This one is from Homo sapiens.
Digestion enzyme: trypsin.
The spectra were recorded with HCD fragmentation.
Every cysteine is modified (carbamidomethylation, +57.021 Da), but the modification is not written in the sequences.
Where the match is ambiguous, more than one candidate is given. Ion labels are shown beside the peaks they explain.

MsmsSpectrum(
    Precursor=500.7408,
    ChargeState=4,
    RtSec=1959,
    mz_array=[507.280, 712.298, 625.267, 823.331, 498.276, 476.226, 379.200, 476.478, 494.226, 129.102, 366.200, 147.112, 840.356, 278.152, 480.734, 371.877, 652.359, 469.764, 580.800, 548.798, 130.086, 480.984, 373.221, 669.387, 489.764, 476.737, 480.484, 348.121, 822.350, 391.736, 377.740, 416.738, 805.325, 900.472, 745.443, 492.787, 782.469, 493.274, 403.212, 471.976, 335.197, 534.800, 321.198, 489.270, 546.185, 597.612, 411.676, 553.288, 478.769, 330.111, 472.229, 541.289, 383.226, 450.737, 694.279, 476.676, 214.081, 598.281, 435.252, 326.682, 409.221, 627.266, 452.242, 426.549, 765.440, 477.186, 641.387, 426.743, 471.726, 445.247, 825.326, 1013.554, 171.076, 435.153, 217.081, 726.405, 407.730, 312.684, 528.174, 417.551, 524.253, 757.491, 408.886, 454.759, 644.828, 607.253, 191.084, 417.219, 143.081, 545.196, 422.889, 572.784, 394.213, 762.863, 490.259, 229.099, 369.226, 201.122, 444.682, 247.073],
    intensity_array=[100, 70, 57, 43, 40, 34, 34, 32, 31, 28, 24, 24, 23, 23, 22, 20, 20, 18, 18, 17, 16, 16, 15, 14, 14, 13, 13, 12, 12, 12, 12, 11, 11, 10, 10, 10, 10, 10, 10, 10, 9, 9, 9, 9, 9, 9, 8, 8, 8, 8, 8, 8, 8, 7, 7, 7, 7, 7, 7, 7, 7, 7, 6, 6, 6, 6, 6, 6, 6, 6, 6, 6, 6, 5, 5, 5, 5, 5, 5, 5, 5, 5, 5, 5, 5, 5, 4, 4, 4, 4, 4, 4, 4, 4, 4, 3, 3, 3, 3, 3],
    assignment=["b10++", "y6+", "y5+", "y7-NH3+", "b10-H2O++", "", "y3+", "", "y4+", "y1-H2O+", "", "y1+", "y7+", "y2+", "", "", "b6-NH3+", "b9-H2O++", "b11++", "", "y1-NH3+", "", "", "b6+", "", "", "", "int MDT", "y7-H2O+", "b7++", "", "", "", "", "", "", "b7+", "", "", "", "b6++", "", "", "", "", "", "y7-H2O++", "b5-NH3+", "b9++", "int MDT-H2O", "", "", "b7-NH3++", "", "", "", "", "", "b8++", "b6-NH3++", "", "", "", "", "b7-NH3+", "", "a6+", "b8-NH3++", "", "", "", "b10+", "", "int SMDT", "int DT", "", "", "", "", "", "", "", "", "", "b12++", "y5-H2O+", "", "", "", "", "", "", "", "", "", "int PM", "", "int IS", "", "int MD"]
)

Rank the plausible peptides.
KGRPMVISSGM[Oxidation]QSMDTMK
Match probability: 99%
Runners-up: n/a

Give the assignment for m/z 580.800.
The ion b11++ accounts for m/z 580.800: the first 11 residues (KGRPMVISSGM), charge 2+.

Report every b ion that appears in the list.
b6, b7, b8, b9, b10, b11 and b12.